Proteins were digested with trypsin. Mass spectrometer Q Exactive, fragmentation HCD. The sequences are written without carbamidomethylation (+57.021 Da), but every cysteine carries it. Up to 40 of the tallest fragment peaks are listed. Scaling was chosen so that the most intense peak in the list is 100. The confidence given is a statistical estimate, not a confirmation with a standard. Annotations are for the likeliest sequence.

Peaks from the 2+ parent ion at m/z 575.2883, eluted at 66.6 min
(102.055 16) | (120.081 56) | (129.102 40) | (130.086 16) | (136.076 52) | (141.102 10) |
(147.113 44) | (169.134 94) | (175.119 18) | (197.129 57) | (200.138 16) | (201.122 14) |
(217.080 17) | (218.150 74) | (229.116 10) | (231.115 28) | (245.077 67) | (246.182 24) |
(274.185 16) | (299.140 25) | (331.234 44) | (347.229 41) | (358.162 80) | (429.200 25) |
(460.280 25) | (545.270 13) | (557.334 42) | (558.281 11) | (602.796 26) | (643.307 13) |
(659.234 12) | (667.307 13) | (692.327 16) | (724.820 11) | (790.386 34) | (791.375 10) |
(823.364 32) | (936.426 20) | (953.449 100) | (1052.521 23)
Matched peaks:
- 790.386: y6
- 953.449: y7
- 1052.521: y8
- 197.129: b2
- 245.077: y2-NH3
- 936.426: y7-NH3
- 169.134: a2
- 102.055: E immonium
- 120.081: F immonium
- 136.076: Y immonium
Proposed peptide: PVYFQRPEN
Estimated probability: 99%
Mods: none; Error: +0.5 ppm; Explained intensity: 40%; Cleavages seen: 3 of 8; Species: Gallus gallus; Neutral mass: 1148.562 Da; Specificity: one end was not made by the enzyme; Residues whose order the peaks leave open: F4-N9